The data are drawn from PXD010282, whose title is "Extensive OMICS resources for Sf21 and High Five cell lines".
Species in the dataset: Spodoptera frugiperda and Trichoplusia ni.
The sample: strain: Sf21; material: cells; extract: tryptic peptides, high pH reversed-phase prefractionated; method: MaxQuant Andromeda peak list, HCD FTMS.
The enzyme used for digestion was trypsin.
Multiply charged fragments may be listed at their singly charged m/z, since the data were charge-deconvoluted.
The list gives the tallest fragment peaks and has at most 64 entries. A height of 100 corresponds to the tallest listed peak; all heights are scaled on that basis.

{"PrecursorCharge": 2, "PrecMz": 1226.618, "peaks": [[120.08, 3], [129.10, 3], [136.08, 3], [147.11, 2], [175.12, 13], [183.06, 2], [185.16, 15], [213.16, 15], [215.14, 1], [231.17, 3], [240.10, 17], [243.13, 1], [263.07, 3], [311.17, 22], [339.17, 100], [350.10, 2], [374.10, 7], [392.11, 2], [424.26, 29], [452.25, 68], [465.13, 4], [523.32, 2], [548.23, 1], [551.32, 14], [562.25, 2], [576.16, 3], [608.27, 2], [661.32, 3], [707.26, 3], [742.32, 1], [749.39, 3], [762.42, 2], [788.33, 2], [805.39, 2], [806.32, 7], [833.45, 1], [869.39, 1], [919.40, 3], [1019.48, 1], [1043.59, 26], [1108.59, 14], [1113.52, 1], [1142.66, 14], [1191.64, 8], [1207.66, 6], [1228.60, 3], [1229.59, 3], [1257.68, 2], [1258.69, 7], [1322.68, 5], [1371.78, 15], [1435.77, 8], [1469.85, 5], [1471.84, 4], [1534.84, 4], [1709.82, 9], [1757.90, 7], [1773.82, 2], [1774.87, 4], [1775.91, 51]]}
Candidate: VLEDM(ox)SDIVLDVPLAYIM(ox)LDR, 0.60
Neutral mass: 2451.221 Da
Fragment annotation: 1043.59 is y9-CH4SO; 185.16 is a2; 213.16 is b2; 1142.66 is y10-CH4SO; 175.12 is y1; 806.32 is b7; 136.08 is immonium Y; 919.40 is b8; 1257.68 is y11-CH4SO; 788.33 is b7-H2O; 762.42 is y6-CH4SO; 742.32 is b7-CH4SO; 833.45 is y7-CH4SO